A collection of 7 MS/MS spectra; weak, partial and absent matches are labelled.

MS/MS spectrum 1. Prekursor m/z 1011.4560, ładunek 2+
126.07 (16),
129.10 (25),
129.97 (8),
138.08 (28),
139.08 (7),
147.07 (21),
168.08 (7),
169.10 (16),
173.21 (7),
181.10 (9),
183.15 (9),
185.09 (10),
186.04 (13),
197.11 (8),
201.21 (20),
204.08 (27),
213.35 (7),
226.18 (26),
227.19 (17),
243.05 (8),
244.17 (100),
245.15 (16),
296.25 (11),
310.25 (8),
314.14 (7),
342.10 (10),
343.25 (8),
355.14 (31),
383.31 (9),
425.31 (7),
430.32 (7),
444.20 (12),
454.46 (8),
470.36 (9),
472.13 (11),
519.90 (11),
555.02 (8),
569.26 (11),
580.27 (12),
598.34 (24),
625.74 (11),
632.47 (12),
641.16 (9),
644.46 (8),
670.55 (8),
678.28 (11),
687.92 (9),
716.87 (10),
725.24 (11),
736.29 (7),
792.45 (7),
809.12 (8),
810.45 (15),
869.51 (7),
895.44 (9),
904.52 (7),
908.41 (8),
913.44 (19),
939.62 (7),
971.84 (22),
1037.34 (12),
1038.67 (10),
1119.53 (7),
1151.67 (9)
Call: EQTRT(ph)PDEVLEAEAEPK, probability 60% or EQT(ph)RTPDEVLEAEAEPK, probability 40%
Species: Mus musculus
Peaks accounted for (top candidate): 147.07 (y1+) | 244.17 (y2+) | 444.20 (y4+) | 644.46 (y6+) | 908.41 (b7+) | 1037.34 (b8+) | 129.10 (y1-H2O+) | 226.18 (y2-H2O+) | 355.14 (y3-H2O+) | 869.51 (y8-NH3+) | 342.10 (b3-NH3+) | 598.34 (b5-H3PO4+) | 678.28 (b5-H2O+) | 810.45 (b7-H3PO4+) | 939.62 (b8-H3PO4+) | 470.36 (b8-H3PO4++) | 1119.53 (b9-NH3+) | 1151.67 (b10-H3PO4+)

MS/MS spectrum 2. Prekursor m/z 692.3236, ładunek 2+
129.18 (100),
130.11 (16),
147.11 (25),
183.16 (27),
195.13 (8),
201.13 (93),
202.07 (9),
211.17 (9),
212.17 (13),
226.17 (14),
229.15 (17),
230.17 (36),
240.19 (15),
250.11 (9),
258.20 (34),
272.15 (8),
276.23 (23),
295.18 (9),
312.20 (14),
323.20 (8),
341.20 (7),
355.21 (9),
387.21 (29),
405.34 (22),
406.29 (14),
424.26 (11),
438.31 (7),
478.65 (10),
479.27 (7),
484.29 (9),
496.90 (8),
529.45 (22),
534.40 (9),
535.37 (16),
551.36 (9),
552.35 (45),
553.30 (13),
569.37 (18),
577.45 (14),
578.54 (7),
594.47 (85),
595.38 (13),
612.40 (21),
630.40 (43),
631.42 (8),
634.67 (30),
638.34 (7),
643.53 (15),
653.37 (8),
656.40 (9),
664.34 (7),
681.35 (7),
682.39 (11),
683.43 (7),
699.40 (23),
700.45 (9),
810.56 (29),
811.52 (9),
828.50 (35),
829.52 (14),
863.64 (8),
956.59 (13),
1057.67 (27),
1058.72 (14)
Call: EVTKES(ph)PKEEK, probability 99%
PTMs: phosphorylation on S6
Bonds covered: 5 of 10
Species: Mus musculus
Order taken from the database: E1-V2, T3-S6, P7-K8
Peaks accounted for: 147.11 (y1+) | 276.23 (y2+) | 405.34 (y3+) | 630.40 (y5+) | 229.15 (b2+) | 129.18 (y1-H2O+) | 258.20 (y2-H2O+) | 387.21 (y3-H2O+) | 612.40 (y5-H2O+) | 699.40 (y6-H3PO4+) | 828.50 (y7-H3PO4+) | 956.59 (y8-H3PO4+) | 1057.67 (y9-H3PO4+) | 529.45 (y9-H3PO4++) | 211.17 (b2-H2O+) | 312.20 (b3-H2O+) | 569.37 (b5-H2O+) | 656.40 (b6-H3PO4+) | 201.13 (a2+) | 643.53 (parent-H3PO4++) | 631.42 (y5+ isotope) | 700.45 (y6-H3PO4+ isotope) | 829.52 (y7-H3PO4+ isotope) | 1058.72 (y9-H3PO4+ isotope)

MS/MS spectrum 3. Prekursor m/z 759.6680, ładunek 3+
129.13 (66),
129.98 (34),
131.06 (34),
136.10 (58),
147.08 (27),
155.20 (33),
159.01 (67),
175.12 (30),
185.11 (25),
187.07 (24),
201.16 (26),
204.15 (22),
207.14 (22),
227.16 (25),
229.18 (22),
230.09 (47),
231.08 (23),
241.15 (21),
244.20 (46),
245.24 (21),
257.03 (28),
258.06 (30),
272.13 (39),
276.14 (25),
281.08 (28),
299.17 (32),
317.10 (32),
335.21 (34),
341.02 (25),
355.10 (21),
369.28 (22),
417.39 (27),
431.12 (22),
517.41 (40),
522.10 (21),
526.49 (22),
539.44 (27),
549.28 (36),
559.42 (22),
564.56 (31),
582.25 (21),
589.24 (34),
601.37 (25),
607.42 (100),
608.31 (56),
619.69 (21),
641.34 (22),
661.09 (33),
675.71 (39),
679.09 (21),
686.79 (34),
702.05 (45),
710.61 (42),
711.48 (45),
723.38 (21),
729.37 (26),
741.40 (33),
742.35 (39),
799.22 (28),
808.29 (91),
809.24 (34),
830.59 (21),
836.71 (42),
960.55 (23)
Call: not identified

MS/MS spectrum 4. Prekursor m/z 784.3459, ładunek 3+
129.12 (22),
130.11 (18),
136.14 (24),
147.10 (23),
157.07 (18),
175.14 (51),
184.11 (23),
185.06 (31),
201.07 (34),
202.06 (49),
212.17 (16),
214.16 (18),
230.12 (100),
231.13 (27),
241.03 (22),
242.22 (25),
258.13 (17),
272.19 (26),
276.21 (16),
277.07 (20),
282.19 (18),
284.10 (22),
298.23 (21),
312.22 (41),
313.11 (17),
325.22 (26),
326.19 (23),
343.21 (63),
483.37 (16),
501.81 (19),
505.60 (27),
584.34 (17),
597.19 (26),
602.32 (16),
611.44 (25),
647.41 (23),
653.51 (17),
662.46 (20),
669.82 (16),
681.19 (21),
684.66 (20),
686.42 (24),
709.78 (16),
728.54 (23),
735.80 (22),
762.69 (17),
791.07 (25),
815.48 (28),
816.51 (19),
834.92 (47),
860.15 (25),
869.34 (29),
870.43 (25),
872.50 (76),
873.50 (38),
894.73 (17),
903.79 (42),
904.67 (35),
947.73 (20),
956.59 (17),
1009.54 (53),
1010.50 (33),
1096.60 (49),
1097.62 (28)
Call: NDLSSSS(ph)GSLNLSHGSSSLEHR, probability 30% or NDLSSS(ph)SGSLNLSHGSSSLEHR, probability 30% or NDLSS(ph)SSGSLNLSHGSSSLEHR, probability 20% or NDLS(ph)SSSGSLNLSHGSSSLEHR, probability 15%
Species: Mus musculus
Peaks accounted for (top candidate): 175.14 (y1+) | 312.22 (y2+) | 728.54 (y6+) | 815.48 (y7+) | 872.50 (y8+) | 1009.54 (y9+) | 1096.60 (y10+) | 662.46 (y12++) | 762.69 (y14++) | 791.07 (y15++) | 230.12 (b2+) | 343.21 (b3+) | 653.51 (y12-H2O++) | 325.22 (b3-H2O+) | 202.06 (a2+) | 873.50 (y8+ isotope) | 1010.50 (y9+ isotope) | 1097.62 (y10+ isotope)

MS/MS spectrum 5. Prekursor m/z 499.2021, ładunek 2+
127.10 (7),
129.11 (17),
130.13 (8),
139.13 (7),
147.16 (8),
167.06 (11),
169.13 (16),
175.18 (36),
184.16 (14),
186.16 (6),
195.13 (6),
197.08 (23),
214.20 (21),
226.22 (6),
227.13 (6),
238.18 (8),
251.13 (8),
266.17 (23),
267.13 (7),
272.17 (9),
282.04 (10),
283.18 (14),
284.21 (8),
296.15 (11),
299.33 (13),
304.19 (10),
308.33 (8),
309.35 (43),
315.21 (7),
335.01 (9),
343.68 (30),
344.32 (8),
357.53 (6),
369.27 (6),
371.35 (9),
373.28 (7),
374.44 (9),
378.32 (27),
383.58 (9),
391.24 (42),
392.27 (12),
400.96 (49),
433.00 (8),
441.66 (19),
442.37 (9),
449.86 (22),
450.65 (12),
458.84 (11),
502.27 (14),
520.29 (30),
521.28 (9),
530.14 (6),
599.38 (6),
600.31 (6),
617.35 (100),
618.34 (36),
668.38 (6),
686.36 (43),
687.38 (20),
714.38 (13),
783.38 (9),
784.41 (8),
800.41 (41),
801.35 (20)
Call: VNS(ph)PESER, probability 99%
PTMs: phosphorylation on S3
Bonds covered: 7 of 7
Species: Mus musculus
Order taken from the database: none
Peaks accounted for: 175.18 (y1+) | 304.19 (y2+) | 391.24 (y3+) | 520.29 (y4+) | 617.35 (y5+) | 309.35 (y5++) | 449.86 (y7++) | 214.20 (b2+) | 373.28 (y3-H2O+) | 502.27 (y4-H2O+) | 599.38 (y5-H2O+) | 686.36 (y6-H3PO4+) | 800.41 (y7-H3PO4+) | 400.96 (y7-H3PO4++) | 197.08 (b2-NH3+) | 283.18 (b3-H3PO4+) | 186.16 (a2+) | 392.27 (y3+ isotope) | 521.28 (y4+ isotope) | 618.34 (y5+ isotope) | 687.38 (y6-H3PO4+ isotope) | 801.35 (y7-H3PO4+ isotope)

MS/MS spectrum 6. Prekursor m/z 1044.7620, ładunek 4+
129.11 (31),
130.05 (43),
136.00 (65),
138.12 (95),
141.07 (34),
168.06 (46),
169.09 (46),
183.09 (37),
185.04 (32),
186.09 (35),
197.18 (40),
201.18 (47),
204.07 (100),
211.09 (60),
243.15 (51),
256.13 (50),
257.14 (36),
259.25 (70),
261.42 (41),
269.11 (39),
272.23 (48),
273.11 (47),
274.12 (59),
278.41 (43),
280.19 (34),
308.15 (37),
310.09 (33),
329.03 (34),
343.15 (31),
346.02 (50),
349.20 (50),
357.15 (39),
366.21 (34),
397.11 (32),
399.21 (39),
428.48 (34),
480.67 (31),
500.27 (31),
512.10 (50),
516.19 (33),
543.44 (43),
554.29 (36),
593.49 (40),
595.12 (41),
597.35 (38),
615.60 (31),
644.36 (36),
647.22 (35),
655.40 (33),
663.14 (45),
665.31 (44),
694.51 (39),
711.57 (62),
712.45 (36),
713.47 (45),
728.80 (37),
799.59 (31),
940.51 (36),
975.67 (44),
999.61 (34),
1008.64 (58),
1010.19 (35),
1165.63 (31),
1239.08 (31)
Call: unknown

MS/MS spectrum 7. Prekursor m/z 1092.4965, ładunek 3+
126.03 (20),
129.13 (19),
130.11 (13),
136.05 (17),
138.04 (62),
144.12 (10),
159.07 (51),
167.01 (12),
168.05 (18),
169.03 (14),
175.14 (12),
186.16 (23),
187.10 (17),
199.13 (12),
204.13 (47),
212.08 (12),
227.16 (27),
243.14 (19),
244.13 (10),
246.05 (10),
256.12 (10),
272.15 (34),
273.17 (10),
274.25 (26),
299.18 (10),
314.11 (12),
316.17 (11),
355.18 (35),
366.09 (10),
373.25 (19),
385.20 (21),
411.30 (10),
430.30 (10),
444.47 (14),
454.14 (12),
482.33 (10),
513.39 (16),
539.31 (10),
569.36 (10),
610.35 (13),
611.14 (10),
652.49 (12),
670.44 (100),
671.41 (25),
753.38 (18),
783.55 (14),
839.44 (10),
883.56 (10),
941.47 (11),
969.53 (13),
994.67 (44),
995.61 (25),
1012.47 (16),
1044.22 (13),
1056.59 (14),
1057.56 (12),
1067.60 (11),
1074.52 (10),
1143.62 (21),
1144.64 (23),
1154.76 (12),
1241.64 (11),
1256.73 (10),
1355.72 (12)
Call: no peptide assigned

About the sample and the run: The sample analysed here came from Mus musculus. Source instrument: Orbitrap Fusion Lumos. Fragment m/z values are accurate only to about 0.5.